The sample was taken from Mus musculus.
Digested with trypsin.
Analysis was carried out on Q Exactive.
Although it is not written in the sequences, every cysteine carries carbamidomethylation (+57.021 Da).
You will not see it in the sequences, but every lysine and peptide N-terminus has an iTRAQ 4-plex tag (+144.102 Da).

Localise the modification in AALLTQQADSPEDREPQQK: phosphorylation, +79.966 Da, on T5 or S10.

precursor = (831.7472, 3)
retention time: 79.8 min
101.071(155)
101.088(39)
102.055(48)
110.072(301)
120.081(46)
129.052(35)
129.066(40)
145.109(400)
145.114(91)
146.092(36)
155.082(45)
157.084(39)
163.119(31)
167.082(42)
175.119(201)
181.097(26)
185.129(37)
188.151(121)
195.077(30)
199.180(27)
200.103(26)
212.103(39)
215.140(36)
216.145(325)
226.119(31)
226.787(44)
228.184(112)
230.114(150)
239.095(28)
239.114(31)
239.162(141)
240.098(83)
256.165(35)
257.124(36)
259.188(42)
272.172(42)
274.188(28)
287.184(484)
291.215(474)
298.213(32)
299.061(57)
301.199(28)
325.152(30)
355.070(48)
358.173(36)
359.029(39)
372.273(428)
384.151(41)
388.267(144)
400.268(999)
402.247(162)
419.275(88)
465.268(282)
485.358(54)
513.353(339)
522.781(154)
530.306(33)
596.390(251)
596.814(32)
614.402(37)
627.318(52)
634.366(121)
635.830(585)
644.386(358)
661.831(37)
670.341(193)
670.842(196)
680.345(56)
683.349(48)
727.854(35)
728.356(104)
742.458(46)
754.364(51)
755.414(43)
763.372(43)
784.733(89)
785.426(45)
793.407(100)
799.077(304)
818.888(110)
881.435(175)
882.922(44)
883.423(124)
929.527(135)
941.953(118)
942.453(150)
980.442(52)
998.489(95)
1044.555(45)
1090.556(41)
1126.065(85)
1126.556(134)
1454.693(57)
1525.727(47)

A modification at S10 accounts for b5+ at 614.402 and b6+ at 742.458, whereas one at T5 does not. Site: S10. Peptide: AALLTQQADS[Phospho]PEDREPQQK.

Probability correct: 99%
Ions assigned:
  400.27 b3+
  635.83 y9++
  287.18 b2+
  291.22 y1+
  372.27 a3+
  145.11 intact tag
  644.39 y4+
  513.35 b4+
  216.15 b1+
  465.27 y6++
  596.39 b5-H2O+
  670.84 y10-H3PO4++ iso1
  670.34 y10-H3PO4++
  402.25 y2-NH3+
  101.07 imm. Q
  522.78 y7++
  230.11 internal TQ
  942.45 y15-H3PO4++ iso1
  929.53 y6+
  188.15 a1+
  941.95 y15-H3PO4++
  998.49 y16-H3PO4++
  419.28 y2+
  1454.69 y11-H3PO4+
  485.36 a4+
  627.32 y9-NH3++
  102.06 imm. E
  1525.73 y12-H3PO4+
  742.46 b6+
  1044.56 y7+
  755.41 y5-H2O+
  763.37 y12-H3PO4++
  259.19 a2+
  1090.56 y18-H3PO4++
  212.10 internal TQ-H2O
  614.40 b5+
  185.13 internal AL
  257.12 internal QQ
  215.14 internal LT
  358.17 internal TQQ
  727.85 y11-H3PO4++
  530.31 y3-NH3+
  298.21 internal ALL
  226.12 internal PQ
  274.19 y1-NH3+
  200.10 internal QA